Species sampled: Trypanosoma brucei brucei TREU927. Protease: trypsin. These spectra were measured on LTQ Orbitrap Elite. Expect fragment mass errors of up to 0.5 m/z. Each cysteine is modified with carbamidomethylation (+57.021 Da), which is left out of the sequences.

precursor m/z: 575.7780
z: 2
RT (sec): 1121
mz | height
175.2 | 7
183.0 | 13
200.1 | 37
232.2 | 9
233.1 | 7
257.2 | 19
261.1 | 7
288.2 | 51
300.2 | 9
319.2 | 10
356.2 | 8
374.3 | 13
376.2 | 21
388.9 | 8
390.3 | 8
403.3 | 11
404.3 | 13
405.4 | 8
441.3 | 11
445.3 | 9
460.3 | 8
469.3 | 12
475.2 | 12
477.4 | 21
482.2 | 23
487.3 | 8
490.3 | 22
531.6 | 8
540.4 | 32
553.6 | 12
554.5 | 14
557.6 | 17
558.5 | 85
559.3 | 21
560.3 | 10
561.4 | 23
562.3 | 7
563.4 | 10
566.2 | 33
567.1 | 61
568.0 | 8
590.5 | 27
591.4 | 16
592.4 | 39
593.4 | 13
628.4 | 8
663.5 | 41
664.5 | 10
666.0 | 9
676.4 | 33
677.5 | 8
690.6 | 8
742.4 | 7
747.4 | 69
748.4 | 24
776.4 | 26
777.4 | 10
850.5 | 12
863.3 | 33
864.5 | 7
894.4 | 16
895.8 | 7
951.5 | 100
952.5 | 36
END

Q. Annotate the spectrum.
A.
- 175.2: y1
- 183.0: b2-NH3
- 200.1: b2
- 257.2: b3
- 288.2: y2
- 374.3: y7^2+
- 376.2: a4
- 403.3: y3
- 404.3: b4
- 475.2: b5
- 490.3: y4
- 540.4: y10^2+
- 561.4: y5
- 567.1: precursor-H2O^2+
- 676.4: y6
- 677.5: y6 13C
- 747.4: y7
- 863.3: b9
- 864.5: b9 13C
- 894.4: y8
- 951.5: y9
- 952.5: y9 13C

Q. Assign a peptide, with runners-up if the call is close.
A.
1) AQGFADASDIR: 99%

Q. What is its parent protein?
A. Pentacotripeptide-repeat region of PRORP domain-containing protein (Tb08.4A8.560, Q57UW6), residues 370 to 380.

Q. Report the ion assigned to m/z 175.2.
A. For m/z 175.2, the assignment is y1: the last residue (R), charge 1+.

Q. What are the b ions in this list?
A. b2, b3, b4, b5 and b9.

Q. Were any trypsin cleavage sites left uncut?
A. No missed cleavages.